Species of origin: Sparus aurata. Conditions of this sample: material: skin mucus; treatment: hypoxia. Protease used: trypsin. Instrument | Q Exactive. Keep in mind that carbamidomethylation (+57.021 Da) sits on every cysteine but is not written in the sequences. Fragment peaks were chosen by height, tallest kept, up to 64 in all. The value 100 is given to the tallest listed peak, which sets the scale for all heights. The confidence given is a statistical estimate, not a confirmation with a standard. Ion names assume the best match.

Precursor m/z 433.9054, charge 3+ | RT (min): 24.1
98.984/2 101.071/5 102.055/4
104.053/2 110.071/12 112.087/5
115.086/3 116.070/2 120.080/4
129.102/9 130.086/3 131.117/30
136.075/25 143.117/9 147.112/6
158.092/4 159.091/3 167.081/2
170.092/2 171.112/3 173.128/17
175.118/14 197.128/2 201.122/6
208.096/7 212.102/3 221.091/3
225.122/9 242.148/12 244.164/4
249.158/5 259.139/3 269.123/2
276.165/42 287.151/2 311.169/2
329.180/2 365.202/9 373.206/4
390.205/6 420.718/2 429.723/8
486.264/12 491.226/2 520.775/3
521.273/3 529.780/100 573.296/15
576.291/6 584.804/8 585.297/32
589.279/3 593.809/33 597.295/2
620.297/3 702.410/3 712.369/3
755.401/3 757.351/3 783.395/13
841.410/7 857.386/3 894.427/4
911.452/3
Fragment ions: 175.118 y1, 276.165 y2, 573.296 y5, 287.151 y5^2, 365.202 y6^2, 429.723 y7^2, 486.264 y8^2, 529.780 y9^2, 593.809 y10^2, 242.148 b2, 329.180 b3, 158.092 y1-NH3, 259.139 y2-NH3, 712.369 y6-NH3, 841.410 y7-NH3, 420.718 y7-H2O^2, 520.775 y9-H2O^2, 584.804 y10-H2O^2, 585.297 y10-NH3^2, 225.122 b2-NH3, 311.169 b3-H2O, 173.128 int(SI-CO), 201.122 int(SI), 101.071 Q immonium, 102.055 E immonium, 112.087 R-NH3 immonium, 521.273 y9-H2O^2 isotope
ID: LQSIERPAETR (0.99)
Modified residues: none; Molecular formula: C54H94N18O19; Theoretical neutral mass: 1298.6943 Da; Bond coverage: 8 of 10; Organism: Sparus aurata; Neutral mass: 1298.694 Da